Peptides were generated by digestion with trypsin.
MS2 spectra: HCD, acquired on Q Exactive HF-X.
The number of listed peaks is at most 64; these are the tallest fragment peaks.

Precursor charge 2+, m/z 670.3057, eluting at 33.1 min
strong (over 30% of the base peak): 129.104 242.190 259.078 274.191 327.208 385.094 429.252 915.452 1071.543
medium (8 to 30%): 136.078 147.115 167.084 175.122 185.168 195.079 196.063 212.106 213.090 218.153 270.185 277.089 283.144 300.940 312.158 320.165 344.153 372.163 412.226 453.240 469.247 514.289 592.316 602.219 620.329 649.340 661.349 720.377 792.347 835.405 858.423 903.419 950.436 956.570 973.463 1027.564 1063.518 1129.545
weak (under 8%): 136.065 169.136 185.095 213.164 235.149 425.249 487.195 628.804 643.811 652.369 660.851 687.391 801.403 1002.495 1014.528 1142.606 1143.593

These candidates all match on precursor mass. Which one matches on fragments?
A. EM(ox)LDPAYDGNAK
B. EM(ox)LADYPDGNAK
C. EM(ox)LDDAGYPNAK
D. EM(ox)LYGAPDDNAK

Option C.

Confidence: 99%
Assignments: 129.104: y1-H2O; 136.078: immonium Y; 147.115: y1; 213.090: b2-CH4SO; 218.153: y2; 259.078: b2-H2O; 277.089: b2; 283.144: PNA internal; 344.153: LDD internal; 372.163: b3-H2O; 412.226: y4-NH3; 429.252: y4; 487.195: b4-H2O; 592.316: y5; 602.219: b5-H2O; 649.340: y6; 720.377: y7; 835.405: y8; 950.436: y9; 1063.518: y10